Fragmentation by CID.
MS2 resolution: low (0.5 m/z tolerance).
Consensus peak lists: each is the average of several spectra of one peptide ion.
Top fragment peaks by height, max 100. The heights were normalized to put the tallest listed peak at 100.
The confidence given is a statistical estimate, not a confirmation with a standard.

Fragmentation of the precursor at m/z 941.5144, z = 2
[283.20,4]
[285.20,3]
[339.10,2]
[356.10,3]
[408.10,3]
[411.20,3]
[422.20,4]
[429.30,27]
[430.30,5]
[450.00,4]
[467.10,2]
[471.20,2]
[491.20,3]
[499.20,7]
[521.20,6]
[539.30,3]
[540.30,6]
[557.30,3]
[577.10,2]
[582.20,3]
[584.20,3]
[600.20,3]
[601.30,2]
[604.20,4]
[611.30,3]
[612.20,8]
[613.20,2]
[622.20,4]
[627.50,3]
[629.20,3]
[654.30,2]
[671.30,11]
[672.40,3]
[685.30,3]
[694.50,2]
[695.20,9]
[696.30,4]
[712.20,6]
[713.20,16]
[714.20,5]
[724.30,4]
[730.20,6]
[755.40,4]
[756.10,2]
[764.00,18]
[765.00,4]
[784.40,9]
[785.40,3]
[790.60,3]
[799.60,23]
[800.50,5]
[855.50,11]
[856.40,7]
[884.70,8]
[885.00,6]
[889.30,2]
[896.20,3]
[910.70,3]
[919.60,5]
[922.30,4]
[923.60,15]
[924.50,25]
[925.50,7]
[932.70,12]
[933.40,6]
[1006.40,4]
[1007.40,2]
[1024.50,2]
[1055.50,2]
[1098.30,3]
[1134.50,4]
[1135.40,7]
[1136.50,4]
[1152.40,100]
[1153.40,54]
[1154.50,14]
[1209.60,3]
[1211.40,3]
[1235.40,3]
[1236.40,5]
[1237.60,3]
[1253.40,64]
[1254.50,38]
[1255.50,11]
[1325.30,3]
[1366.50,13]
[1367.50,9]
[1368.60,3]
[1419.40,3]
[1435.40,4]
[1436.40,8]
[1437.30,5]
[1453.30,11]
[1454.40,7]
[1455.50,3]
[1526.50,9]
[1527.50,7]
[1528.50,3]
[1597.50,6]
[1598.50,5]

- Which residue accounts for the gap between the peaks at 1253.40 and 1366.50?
  The interval measures 113.10 and matches leucine or isoleucine (L/I), residue mass 113.08.

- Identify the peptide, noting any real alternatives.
  1) NGLAC(+57.02)ITPISALNQPGKK, 99%

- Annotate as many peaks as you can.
  356.10 b4, 429.30 y4, 430.30 y4 iso1, 629.20 b6, 671.30 y6, 672.40 y6 iso1, 712.20 b7-H2O, 713.20 b7-NH3, 714.20 b7-NH3 iso1, 730.20 b7, 764.00 y14^2, 784.40 y7, 785.40 y7 iso1, 799.60 y15^2, 855.50 y8 or y16^2, 922.30 b9-H2O, 1055.50 y10, 1098.30 b11, 1134.50 y11-H2O, 1135.40 y11-NH3, 1136.50 y11-NH3 iso1, 1152.40 y11, 1153.40 y11 iso1, 1211.40 b12, 1235.40 y12-H2O, 1236.40 y12-NH3, 1237.60 y12-NH3 iso1, 1253.40 y12, 1254.50 y12 iso1, 1325.30 b13, 1366.50 y13, 1367.50 y13 iso1, 1435.40 b14-H2O, 1436.40 b14-NH3, 1437.30 b14-NH3 iso1, 1453.30 b14, 1454.40 b14 iso1, 1526.50 y14, 1527.50 y14 iso1, 1597.50 y15, 1598.50 y15 iso1